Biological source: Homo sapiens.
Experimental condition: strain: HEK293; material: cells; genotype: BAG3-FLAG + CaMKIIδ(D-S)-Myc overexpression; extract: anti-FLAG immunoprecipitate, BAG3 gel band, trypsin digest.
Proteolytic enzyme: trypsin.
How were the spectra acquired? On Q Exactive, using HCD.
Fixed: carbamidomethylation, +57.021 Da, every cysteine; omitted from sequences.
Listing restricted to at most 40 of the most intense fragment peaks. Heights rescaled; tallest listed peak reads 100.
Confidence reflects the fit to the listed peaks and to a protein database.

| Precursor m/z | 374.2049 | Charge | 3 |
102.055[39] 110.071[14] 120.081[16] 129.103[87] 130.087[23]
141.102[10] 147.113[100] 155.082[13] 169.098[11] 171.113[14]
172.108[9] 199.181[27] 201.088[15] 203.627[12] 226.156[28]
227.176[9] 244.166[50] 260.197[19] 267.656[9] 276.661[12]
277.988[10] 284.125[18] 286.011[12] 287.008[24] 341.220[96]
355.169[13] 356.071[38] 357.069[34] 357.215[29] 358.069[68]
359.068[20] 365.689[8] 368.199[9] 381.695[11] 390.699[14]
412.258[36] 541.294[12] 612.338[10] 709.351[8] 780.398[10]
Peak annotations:
| m/z | ion |
|---|---|
| 147.11 | y1 +K |
| 244.17 | y2 +P |
| 341.22 | y3 +P |
| 171.11 | y3++ |
| 412.26 | y4 +A |
| 541.29 | y5 +E |
| 612.34 | y6 +A |
| 226.16 | b2 +PK |
| 709.35 | b7 |
| 780.40 | b8 +A |
| 390.70 | b8++ |
| 129.10 | y1-H2O |
| 130.09 | y1-NH3 |
| 381.70 | b8-H2O++ |
| 368.20 | p-H2O+++ |
| 141.10 | int(AP-CO) |
| 155.08 | int(PG) |
| 169.10 | int(AP) |
| 201.09 | int(EA) |
| 284.13 | int(PGE) |
| 102.06 | imm(E) |
Possible peptides:
1. PKPGEAEAPPK - 99%
Modified residues: none | Formula: C50H81N13O16 | Calculated mass: 1119.5924 Da | Mass error: +0.4 ppm | Cleavages seen: 7 of 10 | Protein: BAG family molecular chaperone regulator 3 (BAG3, O95817) | Protein positions: 408-418 | Measured neutral mass: 1119.593 Da | Termini: one end was not made by the enzyme